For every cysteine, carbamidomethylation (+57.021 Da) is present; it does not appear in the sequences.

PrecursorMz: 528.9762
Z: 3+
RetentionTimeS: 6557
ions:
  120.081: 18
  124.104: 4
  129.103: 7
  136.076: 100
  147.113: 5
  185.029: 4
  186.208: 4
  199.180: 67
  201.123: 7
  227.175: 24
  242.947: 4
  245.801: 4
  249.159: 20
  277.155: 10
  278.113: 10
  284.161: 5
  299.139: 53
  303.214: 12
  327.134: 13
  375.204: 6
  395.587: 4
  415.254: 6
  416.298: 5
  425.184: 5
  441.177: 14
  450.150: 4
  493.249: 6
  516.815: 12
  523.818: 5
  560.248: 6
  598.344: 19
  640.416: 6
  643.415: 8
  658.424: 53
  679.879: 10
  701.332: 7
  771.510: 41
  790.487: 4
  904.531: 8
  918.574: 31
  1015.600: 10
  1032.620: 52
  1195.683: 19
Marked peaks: y1 (147.113), y2 (303.214), y3 (416.298), y5 (658.424), y6 (771.510), y7 (918.574), y8 (1032.620), y8²⁺ (516.815), y9 (1195.683), y9²⁺ (598.344), y10²⁺ (679.879), b2 (227.175), y1-H2O (129.103), y5-H2O (640.416), y8-NH3 (1015.600), a2 (199.180), int. LY-CO (249.159), int. LY (277.155), int. YN (278.113), int. YY-CO (299.139), int. YY (327.134), int. NFI (375.204), int. YNF (425.184), int. YYN (441.177), immonium F (120.081), immonium Y (136.076)
Peptide candidates:
* ILYYNFIELLRK (confidence 99%)
Calculated monoisotopic mass: 1583.9076 Da | Error: -0.5 ppm | Bonds covered: 9 of 11 | From protein: Telomerase-binding protein EST1A isoform X1 (LOC113506987, A0A7E5WZL5) | Protein positions: 890-901 | Organism: Trichoplusia ni | Residues the ladder does not order: E8-L9

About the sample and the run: Material from Trichoplusia ni was analysed. Conditions of this sample: strain: High Five cells; material: purified recombinant human UBR4/KCMF1/CALM1 complex with copurified insect proteins; extract: HisTrap affinity and size-exclusion purification. The protease here was trypsin. Setup: Orbitrap Exploris 480, HCD.